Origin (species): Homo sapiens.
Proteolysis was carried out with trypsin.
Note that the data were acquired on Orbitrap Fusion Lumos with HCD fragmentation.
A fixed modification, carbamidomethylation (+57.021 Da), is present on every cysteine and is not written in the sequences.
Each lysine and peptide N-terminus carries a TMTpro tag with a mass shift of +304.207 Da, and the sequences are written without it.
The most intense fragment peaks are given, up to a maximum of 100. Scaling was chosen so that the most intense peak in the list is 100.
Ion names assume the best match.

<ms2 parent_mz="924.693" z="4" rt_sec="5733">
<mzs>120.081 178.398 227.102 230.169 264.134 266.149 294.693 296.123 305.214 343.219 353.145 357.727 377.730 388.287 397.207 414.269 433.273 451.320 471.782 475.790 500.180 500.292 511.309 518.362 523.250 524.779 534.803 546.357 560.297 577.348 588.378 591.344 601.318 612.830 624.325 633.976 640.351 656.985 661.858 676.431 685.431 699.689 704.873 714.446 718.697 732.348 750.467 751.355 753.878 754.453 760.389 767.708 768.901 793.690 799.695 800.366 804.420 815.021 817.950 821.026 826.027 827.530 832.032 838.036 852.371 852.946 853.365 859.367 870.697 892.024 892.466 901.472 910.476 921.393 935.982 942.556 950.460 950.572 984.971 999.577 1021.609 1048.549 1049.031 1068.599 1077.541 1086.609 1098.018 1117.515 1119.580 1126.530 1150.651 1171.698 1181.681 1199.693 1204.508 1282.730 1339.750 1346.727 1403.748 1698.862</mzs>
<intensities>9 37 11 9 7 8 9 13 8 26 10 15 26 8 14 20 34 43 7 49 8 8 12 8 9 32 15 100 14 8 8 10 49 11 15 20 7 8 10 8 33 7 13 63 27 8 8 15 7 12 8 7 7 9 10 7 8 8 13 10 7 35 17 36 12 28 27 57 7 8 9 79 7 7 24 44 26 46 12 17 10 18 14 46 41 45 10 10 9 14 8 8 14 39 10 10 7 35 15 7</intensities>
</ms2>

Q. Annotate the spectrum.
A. 451.320 y1, 588.378 y2, 294.693 y2^2+, 685.431 y3, 343.219 y3^2+, 1048.549 y6, 524.779 y6^2+, 1119.580 y7, 560.297 y7^2+, 950.460 y14^2+, 633.976 y14^3+, 433.273 b1, 546.357 b2, 714.446 b4, 827.530 b5, 942.556 b6, 999.577 b7, 1086.609 b8, 1199.693 b9, 1346.727 b10, 1403.748 b11, 754.453 y4-H3PO4, 377.730 y4-H3PO4^2+, 950.572 y6-H3PO4, 475.790 y6-H3PO4^2+, 1021.609 y7-H3PO4, 511.309 y7-H3PO4^2+, 1150.651 y8-H3PO4, 640.351 y9-H3PO4^2+, 704.873 y10-H3PO4^2+, 768.901 y11-H3PO4^2+, 804.420 y12-H3PO4^2+, 852.946 y13-H3PO4^2+, 901.472 y14-H3PO4^2+, 984.971 y15-H3PO4^2+, 1098.018 y17-H3PO4^2+, 1126.530 y18-H3PO4^2+, 1068.599 b8-H2O, 1181.681 b9-H2O, 1282.730 b10-CH4SO, 1339.750 b11-CH4SO, 1698.862 b14-H3PO4, 518.362 a2, 1171.698 a9, 227.102 int(PE), 266.149 int(PPA), 397.207 int(PALD), 523.250 int(PPAQE), 305.214 whole tag

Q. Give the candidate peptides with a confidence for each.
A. QLPALDGSLM[Oxidation]GPES[Phospho]PPAQEEEAPVS[Phospho]PHK [firm, 99%]

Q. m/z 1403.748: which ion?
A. You are looking at b11 at m/z 1403.748, which corresponds to the first 11 residues (QLPALDGSLMG), charge 1+.

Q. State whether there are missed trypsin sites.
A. There are none.

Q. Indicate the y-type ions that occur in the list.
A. y1, y2, y3, y6, y7 and y14.

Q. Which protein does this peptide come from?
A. Protein KRI1 homolog (KRI1, Q8N9T8), residues 615 to 642.